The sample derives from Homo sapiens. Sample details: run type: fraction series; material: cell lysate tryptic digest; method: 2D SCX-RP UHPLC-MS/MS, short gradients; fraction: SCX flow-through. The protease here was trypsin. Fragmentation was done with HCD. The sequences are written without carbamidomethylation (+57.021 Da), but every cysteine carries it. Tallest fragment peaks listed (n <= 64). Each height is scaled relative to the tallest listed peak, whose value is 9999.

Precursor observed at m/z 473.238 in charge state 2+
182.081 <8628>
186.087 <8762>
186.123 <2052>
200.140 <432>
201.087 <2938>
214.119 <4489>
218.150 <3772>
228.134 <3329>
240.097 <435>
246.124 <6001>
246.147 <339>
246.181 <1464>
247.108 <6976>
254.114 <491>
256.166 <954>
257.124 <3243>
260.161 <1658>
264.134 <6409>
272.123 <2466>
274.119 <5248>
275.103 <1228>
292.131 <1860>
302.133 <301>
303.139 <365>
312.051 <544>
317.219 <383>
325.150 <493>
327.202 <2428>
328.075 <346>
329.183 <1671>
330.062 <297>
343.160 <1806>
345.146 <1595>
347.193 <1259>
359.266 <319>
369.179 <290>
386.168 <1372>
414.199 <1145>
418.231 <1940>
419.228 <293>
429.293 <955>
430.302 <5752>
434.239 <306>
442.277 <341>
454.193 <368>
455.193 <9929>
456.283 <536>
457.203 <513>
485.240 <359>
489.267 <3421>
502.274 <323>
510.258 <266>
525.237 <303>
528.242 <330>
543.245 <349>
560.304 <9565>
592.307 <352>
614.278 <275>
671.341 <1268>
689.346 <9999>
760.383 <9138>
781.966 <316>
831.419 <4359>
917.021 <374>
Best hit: (+43.01)-AAAEAAAEAK, very high
Modifications: carbamylation on the N-terminus; Monoisotopic mass: 944.4563 Da; Intensity explained: 49%; Cleavages seen: 8 of 9; Organism: Homo sapiens; Measured neutral mass: 944.461 Da; Order not fixed by the main ion series: A9-K10
Ion assignments:
b2 186.087
y2-H2O 200.140
internal AE 201.087
internal AAA 214.119
y2 218.150
internal AAE-H2O 254.114
b3 257.124
internal AAE 272.123
y3-H2O 329.183
internal AAEA 343.160
y3 347.193
b4 386.168
y4 418.231
b5 457.203
y5 489.267
b6 528.242
y6 560.304
y7-H2O 671.341
y7 689.346
y8 760.383
y9 831.419